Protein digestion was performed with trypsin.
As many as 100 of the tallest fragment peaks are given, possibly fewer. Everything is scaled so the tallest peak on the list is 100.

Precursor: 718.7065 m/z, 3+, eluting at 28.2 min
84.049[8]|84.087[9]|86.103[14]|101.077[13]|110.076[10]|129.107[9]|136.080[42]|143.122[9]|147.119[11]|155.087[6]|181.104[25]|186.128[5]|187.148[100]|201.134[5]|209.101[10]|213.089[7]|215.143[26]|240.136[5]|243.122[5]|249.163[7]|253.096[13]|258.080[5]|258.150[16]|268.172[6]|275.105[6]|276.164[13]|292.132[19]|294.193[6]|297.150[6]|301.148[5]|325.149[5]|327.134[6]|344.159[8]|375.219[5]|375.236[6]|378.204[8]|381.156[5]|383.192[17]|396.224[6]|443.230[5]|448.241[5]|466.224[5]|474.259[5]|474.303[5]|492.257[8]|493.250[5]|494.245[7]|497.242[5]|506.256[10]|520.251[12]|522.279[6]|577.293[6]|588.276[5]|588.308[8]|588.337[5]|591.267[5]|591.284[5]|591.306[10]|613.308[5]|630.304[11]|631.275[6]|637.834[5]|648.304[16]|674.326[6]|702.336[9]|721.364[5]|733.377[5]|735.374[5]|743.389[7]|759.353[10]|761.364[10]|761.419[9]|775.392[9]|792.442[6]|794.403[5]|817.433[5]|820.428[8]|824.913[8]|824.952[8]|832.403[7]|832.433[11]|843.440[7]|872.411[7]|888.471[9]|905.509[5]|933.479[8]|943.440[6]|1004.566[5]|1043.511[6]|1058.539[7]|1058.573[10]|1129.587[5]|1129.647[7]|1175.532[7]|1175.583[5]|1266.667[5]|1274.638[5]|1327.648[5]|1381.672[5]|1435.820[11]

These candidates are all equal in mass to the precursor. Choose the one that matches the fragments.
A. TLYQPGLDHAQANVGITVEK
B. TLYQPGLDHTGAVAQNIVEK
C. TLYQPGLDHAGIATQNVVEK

C. The matched b and y ions number 12 for A, 10 for B and 15 for C.

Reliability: confident
Labelled peaks: 147.119 is y1, 276.164 is y2, 375.219 is y3, 474.303 is y4, 588.337 is y5, 817.433 is y7, 1058.573 is y10, 1129.647 is y11, 1381.672 is y13, 824.952 is y16²⁺, 215.143 is b2, 378.204 is b3, 506.256 is b4, 888.471 is b8, 577.293 is b11²⁺, 1266.667 is b12, 258.150 is y2-H2O, 775.392 is b15-NH3²⁺, 832.403 is b16-NH3²⁺, 187.148 is a2, 268.172 is internal-PGL, 344.159 is internal-TQN, 381.156 is internal-DHAG, 383.192 is internal-PGLD, 396.224 is internal-QPGL, 443.230 is internal-TQNV, 520.251 is internal-PGLDH, 136.080 is imm(Y)